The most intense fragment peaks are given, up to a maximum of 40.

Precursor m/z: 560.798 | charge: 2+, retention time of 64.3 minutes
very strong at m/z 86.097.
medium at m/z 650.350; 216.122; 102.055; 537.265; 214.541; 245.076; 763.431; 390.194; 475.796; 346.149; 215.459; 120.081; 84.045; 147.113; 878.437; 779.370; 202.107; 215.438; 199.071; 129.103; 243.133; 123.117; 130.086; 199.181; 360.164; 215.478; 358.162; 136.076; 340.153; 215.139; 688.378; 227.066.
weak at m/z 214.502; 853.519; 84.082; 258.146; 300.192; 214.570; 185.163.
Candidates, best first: {"EDILLFNEK": 0.99}
Formula: C51H81N11O17; Monoisotopic mass: 1119.5812 Da; Cleavages seen: 6 of 8; Protein: SWI5-dependent HO expression protein 4 (SHE4, P51534); Protein positions: 454-462; Taxon: Saccharomyces cerevisiae; Measured neutral mass: 1119.581 Da; Residues the ladder does not order: E1-D2, N7-E8
Marked peaks: y1 +K (147.113); y3 +NE (390.194); y4 +F (537.265); y5 +L (650.350); y6 +L (763.431); b2 +ED (245.076); b3 +I (358.162); y1-H2O (129.103); y1-NH3 (130.086); y2-H2O (258.146); b2-H2O (227.066); b3-H2O (340.153); a1 (102.055); immonium E-H2O (84.045); immonium K-NH3 (84.082); immonium L/I (86.097); immonium F (120.081)

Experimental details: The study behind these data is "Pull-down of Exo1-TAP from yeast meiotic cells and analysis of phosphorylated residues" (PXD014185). The sample analysed here came from Saccharomyces cerevisiae. TAP pull-down on IgG magnetic beads with benzonase, SDS-PAGE, Exo1-TAP band excised, in-gel trypsin/LysC digestion; nanoLC C18 91 min gradient, Q Exactive HF-X, top20 HCD DDA. Recorded for this sample: strain: VBD2070; material: meiotic cells; genotype: ndt80 deletion, Exo1-TAP, inducible CDC5; treatment: CDC5 induction; time: 8 h 15 min in meiosis (1 h 15 min after CDC5 induction); medium: sporulation medium; extract: Exo1-TAP pull-down, excised gel band. The peptides result from digestion with trypsin. Setup: Q Exactive HF-X, HCD.